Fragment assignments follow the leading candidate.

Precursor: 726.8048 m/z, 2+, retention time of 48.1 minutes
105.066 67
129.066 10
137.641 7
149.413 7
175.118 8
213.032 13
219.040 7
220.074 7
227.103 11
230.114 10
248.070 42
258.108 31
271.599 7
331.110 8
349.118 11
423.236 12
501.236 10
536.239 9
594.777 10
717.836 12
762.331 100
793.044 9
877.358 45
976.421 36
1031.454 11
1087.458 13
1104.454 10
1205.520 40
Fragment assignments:
536.239,y4
762.331,y6 +PE
877.358,y7 +D
976.421,y8 +V
1205.520,y10 +TQ
248.070,b2 +SC[+57.0215]
349.118,b3 +T
1087.458,y9-NH3
331.110,b3-H2O
220.074,a2
227.103,internal PE
230.114,internal TQ
Likeliest peptide: SC[+57.0215]TQVDPEMEEK
Reliability: 0.99
Calculated mass: 1451.5908 Da
Share of listed intensity explained: 59%
Cleavages seen: 6 of 11
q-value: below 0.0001
Source protein: Fibronectin type-III domain-containing protein 3A (Fndc3a, Q8BX90)
Position in protein: 244-255
Precursor neutral mass: 1451.595 Da
Stretches of unproven order: S1-C2, P7-E8, M9-K12

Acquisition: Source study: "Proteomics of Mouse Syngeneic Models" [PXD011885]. The sample derives from Mus musculus. Conditions of this sample: strain: LLCsr; tumor type: lung cancer; extract: membrane-enriched fraction. Digested with trypsin. The measurements used Q Exactive as the mass spectrometer and HCD for fragmentation.